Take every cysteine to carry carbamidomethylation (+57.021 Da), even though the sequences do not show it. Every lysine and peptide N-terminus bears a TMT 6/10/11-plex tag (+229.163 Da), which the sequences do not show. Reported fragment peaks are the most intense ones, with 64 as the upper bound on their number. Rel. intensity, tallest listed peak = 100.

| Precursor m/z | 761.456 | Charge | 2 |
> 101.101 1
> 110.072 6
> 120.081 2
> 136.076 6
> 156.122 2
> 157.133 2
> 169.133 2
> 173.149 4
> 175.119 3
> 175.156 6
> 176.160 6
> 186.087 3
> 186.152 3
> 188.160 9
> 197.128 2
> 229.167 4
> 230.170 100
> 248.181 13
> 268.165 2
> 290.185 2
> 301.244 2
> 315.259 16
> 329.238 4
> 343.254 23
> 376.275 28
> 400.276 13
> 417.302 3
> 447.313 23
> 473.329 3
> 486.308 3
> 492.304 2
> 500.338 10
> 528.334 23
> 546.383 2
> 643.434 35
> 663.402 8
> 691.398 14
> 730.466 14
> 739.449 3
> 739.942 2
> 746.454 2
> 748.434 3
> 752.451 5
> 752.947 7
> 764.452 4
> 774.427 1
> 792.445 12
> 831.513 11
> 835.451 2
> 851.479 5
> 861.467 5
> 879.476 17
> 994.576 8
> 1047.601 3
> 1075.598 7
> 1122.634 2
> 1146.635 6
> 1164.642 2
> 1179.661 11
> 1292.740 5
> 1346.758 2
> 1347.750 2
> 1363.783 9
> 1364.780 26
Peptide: LGQYTSPVAK [almost certain, 99%]
PTMs: only the fixed ones
Molecular formula: C64[13C]8H118N14[15N]2O19
Calculated mass: 1520.8968 Da
Backbone bonds with an ion: 9 of 9
Neutral mass: 1520.897 Da
Residues the ladder does not order: none
Fragment ions: 230.170 tag ion, 643.434 y4, 376.275 y1, 343.254 b1, 447.313 y2, 528.334 b3, 879.476 b6, 315.259 a1, 730.466 y5, 691.398 b4, 400.276 b2, 792.445 b5, 831.513 y6, 1179.661 y9, 500.338 a3, 663.402 a4, 994.576 y7, 752.947 parent-NH3++, 1075.598 b8, 1146.635 b9, 136.076 immonium Y, 851.479 a6, 752.451 parent-H2O++, 861.467 b6-H2O, 764.452 a5, 1047.601 a8, 186.087 int. GQ, 546.383 y3, 169.133 int. PV-CO, 197.128 int. PV, 1122.634 y8, 268.165 int. PVA

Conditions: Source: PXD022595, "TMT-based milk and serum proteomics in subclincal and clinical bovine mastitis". The sample derives from Bos taurus. The sample: material: serum. Proteins were subjected to digestion with trypsin. MS used: Q Exactive.